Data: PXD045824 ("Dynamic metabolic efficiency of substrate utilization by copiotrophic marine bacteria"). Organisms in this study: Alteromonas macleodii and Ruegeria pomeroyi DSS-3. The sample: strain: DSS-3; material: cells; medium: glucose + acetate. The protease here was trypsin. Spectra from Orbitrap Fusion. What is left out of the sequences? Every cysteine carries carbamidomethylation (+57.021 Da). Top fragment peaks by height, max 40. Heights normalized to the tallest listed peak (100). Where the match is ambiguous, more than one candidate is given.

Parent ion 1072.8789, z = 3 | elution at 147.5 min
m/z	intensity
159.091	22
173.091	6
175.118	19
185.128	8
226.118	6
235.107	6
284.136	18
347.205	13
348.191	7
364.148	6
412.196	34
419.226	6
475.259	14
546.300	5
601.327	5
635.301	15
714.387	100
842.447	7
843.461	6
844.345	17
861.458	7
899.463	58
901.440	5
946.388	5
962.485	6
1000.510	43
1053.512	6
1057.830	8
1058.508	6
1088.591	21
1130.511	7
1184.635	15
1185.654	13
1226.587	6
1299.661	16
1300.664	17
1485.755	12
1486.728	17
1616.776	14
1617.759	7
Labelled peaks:
| m/z | ion |
|---|---|
| 175.118 | y(1) |
| 347.205 | y(3) |
| 475.259 | y(5) |
| 546.300 | y(6) |
| 714.387 | y(8) |
| 842.447 | y(9) |
| 899.463 | y(10) |
| 1000.510 | y(11) |
| 1184.635 | y(13) |
| 1299.661 | y(14) |
| 1485.755 | y(15) |
| 1616.776 | y(16) |
| 185.128 | b(2) |
| 348.191 | b(3) |
| 419.226 | b(4) |
| 635.301 | b(6) |
| 861.458 | b(8) |
| 1088.591 | b(10) |
| 1226.587 | y(23)-NH3²⁺ |
| 843.461 | b(8)-H2O |
| 173.091 | int. AT |
| 226.118 | int. QP |
| 235.107 | int. YA |
| 284.136 | int. PW |
| 364.148 | int. YAE |
| 412.196 | int. PWQ |
| 844.345 | int. PWQMWD |
| 159.091 | W immonium |
| 1300.664 | y(14) M+1 |
Best hit: AIYAESLLNLTPWQMWDLATGQPAAGAATR (confidence 0.99)
PTMs: none | Formula: C145H222N38O43S | Monoisotopic mass: 3215.6074 Da | Share of listed intensity explained: 86% | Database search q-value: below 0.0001 | Protein: TPR domain protein (SPO2072, Q5LRQ3) | Precursor neutral mass: 3215.615 Da | Order taken from the database: A1-I2, E5-S6, N9-L10, T11-Q14, L18-A19, P23-A24, G26-A27, A28-T29